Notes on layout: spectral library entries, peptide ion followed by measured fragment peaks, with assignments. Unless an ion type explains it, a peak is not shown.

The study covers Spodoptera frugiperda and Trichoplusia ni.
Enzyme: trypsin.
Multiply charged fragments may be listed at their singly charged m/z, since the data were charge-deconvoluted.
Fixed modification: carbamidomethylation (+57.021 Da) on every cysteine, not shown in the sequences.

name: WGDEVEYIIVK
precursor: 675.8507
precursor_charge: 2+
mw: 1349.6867
mzs: [129.102,130.086,136.076,147.113,159.092,246.181,359.265,392.182,406.198,472.350,635.413,764.454,863.523,1164.618]
intensities: [1952,1428,1370,2988,10000,2039,1710,865,1284,804,980,1410,905,1196]
ion: ["y1-H2O+","y1-NH3+","Y immonium","y1+","W immonium","y2+","y3+","VEY internal","EYI internal","y4+","y5+","y6+","y7+","y10+"]
P(correct): 99%

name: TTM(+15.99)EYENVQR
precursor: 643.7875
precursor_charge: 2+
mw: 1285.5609
mzs: [136.076,175.107,175.119,185.092,203.103,249.090,259.075,277.085,286.151,303.177,402.246,440.148,499.262,516.288,808.394,919.422,937.436,1020.473,1084.469]
intensities: [1396,3767,5557,2710,2576,2815,1687,2448,1660,3315,1593,922,814,5464,10000,2734,9072,7803,1472]
ion: ["Y immonium","a2+","y1+","b2-H2O+","b2+","TM(+15.99) internal","M(+15.99)E-H2O internal","M(+15.99)E internal","y2-NH3+","y2+","y3+","M(+15.99)EY internal","y4-NH3+","y4+","y6+","y7-H2O+","y7+","y8-CH4SO+","y8+"]
P(correct): 99%

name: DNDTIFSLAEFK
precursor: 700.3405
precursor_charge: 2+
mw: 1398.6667
mzs: [120.081,129.102,130.086,147.113,173.129,201.087,201.123,212.067,213.050,217.081,230.077,294.181,345.104,405.214,423.224,428.141,429.126,446.153,494.261,694.376,841.445,954.531]
intensities: [10000,6313,3940,6802,2231,2007,3076,2144,2086,1956,6831,7119,2705,3333,2568,4956,2578,3108,3853,4382,9834,3245]
ion: ["F immonium","y1-H2O+","y1-NH3+","y1+","SL-CO internal","AE internal","SL internal","b2-H2O+","b2-NH3+","DT internal","b2+","y2+","b3+","y3-H2O+","y3+","b4-H2O+","b4-NH3+","b4+","y4+","y6+","y7+","y8+"]
P(correct): 99%

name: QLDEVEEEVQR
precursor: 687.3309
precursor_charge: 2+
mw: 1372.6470
mzs: [175.119,201.123,214.155,224.139,225.123,229.118,242.150,245.077,286.151,303.177,339.166,340.150,402.246,468.210,469.193,531.289,660.331,771.361,789.373,888.441,999.478,1017.484,1132.511,1245.601]
intensities: [4614,946,5327,2100,2620,978,1273,5781,1250,1469,2087,3259,2522,1384,1779,2622,4504,1809,10000,5435,1229,3032,8853,1047]
ion: ["y1+","LD-CO internal","a2+","b2-H2O+","b2-NH3+","LD internal","b2+","DE internal","y2-NH3+","y2+","b3-H2O+","b3-NH3+","y3+","b4-H2O+","b4-NH3+","y4+","y5+","y6-H2O+","y6+","y7+","y8-H2O+","y8+","y9+","y10+"]
P(correct): 99%

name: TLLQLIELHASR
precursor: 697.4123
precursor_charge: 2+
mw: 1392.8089
mzs: [110.072,175.119,187.144,197.129,215.139,242.150,310.213,328.223,333.188,438.274,470.243,583.331,712.376,825.457,938.542,1049.581,1066.605,1179.687]
intensities: [1726,2996,10000,793,7954,3540,827,1199,1224,749,1738,2649,4626,5928,6196,1985,3428,2361]
ion: ["H immonium","y1+","a2+","b2-H2O+","b2+","LQ internal","b3-H2O+","b3+","y3+","b4-H2O+","y4+","y5+","y6+","y7+","y8+","y9-NH3+","y9+","y10+"]
P(correct): 99%